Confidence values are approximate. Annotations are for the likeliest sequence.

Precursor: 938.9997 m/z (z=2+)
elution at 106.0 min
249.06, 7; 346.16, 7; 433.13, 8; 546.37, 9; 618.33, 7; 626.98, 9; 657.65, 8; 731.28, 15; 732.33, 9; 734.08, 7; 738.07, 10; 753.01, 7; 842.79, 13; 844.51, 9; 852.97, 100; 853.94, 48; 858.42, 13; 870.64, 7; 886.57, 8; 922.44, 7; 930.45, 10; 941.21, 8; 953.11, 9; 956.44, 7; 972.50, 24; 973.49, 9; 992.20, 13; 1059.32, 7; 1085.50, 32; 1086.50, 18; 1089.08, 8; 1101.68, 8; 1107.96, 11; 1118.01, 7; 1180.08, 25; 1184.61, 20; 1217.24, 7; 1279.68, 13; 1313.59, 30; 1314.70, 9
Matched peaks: 249.06 a2, 346.16 b3-H2O, 433.13 b4-H2O, 618.33 y5, 731.28 y6, 732.33 y6+i, 844.51 y7, 972.50 y8, 973.49 y8+i, 1085.50 y9, 1086.50 y9+i, 1184.61 y10, 1313.59 y11, 1314.70 y11+i
Best candidate: EFSSLEVLQILQEDVK (probable, 90%)
Calculated mass: 1875.9830 Da
Error: +1.0 ppm
Bond coverage: 7 of 15
Precursor neutral mass: 1875.985 Da
Order not fixed by the main ion series: E1-L5, Q12-K16

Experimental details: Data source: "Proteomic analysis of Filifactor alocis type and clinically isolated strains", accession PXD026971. Sample: Filifactor alocis. The sample: material: cells; medium: fastidious anaerobe agar; time: 3 days; extract: tryptic digest (PreOmics iST). Digestion protease: trypsin. Fragmentation was carried out by HCD, with Orbitrap Fusion as the instrument. Fragments were measured at unit resolution, so match them within 0.5 m/z.